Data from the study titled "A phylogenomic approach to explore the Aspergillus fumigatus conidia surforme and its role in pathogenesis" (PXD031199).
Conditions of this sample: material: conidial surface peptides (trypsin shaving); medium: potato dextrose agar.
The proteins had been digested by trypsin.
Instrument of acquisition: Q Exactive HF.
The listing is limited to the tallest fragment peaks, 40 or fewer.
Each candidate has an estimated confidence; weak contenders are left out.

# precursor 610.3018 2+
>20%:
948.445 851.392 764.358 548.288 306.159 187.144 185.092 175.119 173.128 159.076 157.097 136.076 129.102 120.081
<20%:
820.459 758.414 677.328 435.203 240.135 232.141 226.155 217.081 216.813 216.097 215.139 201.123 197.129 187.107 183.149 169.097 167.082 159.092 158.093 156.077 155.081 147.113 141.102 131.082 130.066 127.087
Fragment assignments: {"y(8)": 948.445, "y(7)": 851.392, "y(1)": 175.119, "y(6)": 764.358, "y(2)": 306.159, "b(2)": 159.076, "y(4)": 548.288, "a(2)": 131.082, "y(5)": 677.328, "y(3)": 435.203, "y(1)-NH3": 158.093}
Rank 1: TGLPSSEIEMR, probability 0.99
Modified residues: none | Formula: C50H86N14O19S | Calculated mass: 1218.5914 Da | Error: -2.0 ppm | Residues whose order the peaks leave open: T1-G2